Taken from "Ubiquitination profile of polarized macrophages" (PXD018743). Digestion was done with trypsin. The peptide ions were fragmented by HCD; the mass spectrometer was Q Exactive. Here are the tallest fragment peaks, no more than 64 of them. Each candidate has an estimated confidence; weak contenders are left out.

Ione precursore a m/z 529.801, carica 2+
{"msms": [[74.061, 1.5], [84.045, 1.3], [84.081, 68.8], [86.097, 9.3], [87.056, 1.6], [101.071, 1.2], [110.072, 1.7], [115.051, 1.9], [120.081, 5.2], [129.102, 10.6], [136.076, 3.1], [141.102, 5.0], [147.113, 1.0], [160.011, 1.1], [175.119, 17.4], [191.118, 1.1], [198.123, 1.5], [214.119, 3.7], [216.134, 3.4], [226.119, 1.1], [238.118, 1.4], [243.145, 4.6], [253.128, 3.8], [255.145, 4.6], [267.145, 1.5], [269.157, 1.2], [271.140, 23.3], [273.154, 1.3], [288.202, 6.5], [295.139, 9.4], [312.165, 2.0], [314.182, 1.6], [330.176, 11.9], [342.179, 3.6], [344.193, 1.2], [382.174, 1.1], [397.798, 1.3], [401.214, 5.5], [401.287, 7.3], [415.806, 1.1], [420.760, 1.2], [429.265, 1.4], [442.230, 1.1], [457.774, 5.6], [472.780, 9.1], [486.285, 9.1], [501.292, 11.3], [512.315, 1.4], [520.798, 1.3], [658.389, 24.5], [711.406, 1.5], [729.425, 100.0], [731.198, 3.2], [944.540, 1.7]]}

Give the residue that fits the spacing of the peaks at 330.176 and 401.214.
The gap comes to 71.038. The residue that fits is alanine (A), residue mass 71.037.

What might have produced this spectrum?
SK[+114.0429]AEQLLR
Est. probability: 0.99

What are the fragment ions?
[(84.045, "immonium E-H2O"), (86.097, "immonium L/I"), (101.071, "immonium Q"), (175.119, "y1"), (288.202, "y2"), (312.165, "b2-H2O"), (314.182, "internal K[+114.0429]A"), (330.176, "b2"), (401.214, "b3"), (401.287, "y3"), (442.230, "internal AEQL"), (486.285, "y7++"), (512.315, "y4-NH3"), (520.798, "prec-H2O++"), (658.389, "y5"), (729.425, "y6")]

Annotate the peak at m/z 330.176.
For m/z 330.176, the assignment is b2: the first 2 residues (SK), charge 1+.

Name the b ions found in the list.
b2 and b3.